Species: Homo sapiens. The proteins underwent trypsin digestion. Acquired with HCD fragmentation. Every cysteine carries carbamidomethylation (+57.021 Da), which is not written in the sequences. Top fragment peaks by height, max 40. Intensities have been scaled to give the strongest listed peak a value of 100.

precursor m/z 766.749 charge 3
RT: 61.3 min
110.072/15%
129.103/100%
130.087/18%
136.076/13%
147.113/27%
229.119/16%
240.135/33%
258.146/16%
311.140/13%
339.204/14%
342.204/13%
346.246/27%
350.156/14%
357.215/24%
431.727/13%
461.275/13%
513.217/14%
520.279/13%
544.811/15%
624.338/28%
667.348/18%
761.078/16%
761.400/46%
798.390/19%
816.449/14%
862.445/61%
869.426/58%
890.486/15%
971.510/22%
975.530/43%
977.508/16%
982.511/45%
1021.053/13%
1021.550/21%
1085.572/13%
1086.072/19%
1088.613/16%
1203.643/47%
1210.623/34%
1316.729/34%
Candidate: KEVYFMAIIDILTHYDAKK (prob. 99%)
Calculated mass: 2297.2130 Da | Intensity explained: 97% | Protein's organism: Homo sapiens | Precursor neutral mass: 2297.225 Da | Order not shown by the fragments: A17-K18
What each peak is: y1 = 147.113 | y3 = 346.246 | y4 = 461.275 | y5 = 624.338 | y6 = 761.400 | y7 = 862.445 | y7^2+ = 431.727 | y8 = 975.530 | y9 = 1088.613 | y9^2+ = 544.811 | y10 = 1203.643 | y11 = 1316.729 | y14^2+ = 816.449 | y16^2+ = 971.510 | y17^2+ = 1021.053 | y18^2+ = 1085.572 | b2 = 258.146 | b3 = 357.215 | b4 = 520.279 | b5 = 667.348 | b6 = 798.390 | b7 = 869.426 | b8 = 982.511 | b10 = 1210.623 | y1-H2O = 129.103 | y1-NH3 = 130.087 | b2-H2O = 240.135 | b3-H2O = 339.204 | precursor-NH3^3+ = 761.078 | internal EV = 229.119 | internal YF = 311.140 | internal IID = 342.204 | internal FMA = 350.156 | internal YFMA = 513.217 | imm. H = 110.072 | imm. Y = 136.076 | y17^2+ 13C = 1021.550 | y18^2+ 13C = 1086.072